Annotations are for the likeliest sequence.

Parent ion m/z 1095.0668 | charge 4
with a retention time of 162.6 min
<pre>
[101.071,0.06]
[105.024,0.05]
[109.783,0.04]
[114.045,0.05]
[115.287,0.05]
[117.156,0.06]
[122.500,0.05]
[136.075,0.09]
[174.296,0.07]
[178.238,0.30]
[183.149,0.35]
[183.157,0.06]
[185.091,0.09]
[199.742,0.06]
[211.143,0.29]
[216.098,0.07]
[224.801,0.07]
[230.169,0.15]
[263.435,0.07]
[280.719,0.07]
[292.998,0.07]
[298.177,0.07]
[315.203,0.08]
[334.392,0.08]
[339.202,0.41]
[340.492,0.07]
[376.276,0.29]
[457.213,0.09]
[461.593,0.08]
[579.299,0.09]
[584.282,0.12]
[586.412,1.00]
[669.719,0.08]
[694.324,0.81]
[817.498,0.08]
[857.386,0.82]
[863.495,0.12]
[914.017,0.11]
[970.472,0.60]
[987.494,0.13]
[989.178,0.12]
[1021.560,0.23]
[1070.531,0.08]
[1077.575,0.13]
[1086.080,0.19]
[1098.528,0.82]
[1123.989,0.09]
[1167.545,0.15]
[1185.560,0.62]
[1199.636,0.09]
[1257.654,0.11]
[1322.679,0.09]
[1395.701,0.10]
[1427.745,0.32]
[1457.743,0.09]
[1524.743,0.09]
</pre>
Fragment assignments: y1 +K[+229.1629] at 376.276, y3 +PI at 586.412, y10(2+) at 863.495, y11(2+) +T at 914.017, y13(2+) +SQ at 1021.560, y14(2+) +E at 1086.080, y16(2+) +NL at 1199.636, y18(2+) +MD at 1322.679, y20(2+) +PL at 1427.745, b3 +[+229.1629]-GYE at 579.299, b4 +D at 694.324, b5 +Y at 857.386, b6 +L at 970.472, b7 +Q at 1098.528, b8 +S at 1185.560, b10 +PL at 1395.701, y14-NH3(2+) at 1077.575, b8-H2O at 1167.545, a7 at 1070.531, internal-PL-CO at 183.149, internal-SP at 185.091, internal-PL at 211.143, internal-QS at 216.098, internal-SPL at 298.177, internal-PLQ at 339.202, internal-PLMD at 457.213, imm. Q at 101.071, imm. Y at 136.075, intact tag at 230.169
Candidates:
- [+229.1629]-GYEDYLQSPLQPLMDNLESQTYEVFEK[+229.1629]DPIK[+229.1629] (confidence 99%)
Mods: a TMT 6/10/11-plex tag on the N-terminus, a TMT 6/10/11-plex tag on K27 and a TMT 6/10/11-plex tag on K31; Formula: C190[13C]12H309N40[15N]3O62S; Monoisotopic mass: 4376.2383 Da; Cleavages seen: 16 of 30; Source protein: Protein arginine N-methyltransferase 5 (PRMT5, A0ABI7XKM1); Organism: Felis catus; Measured neutral mass: 4376.238 Da; Residues whose order the peaks leave open: G1-E3, P9-L10, P12-L13, M14-D15, N16-L17, S19-Q20, Y22-D28, P29-I30

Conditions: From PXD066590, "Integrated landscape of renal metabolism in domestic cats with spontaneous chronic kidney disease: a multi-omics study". This one is from Felis catus. Sample details: material: kidney cortex. The sample was digested using trypsin. These spectra were measured on Orbitrap Fusion Lumos.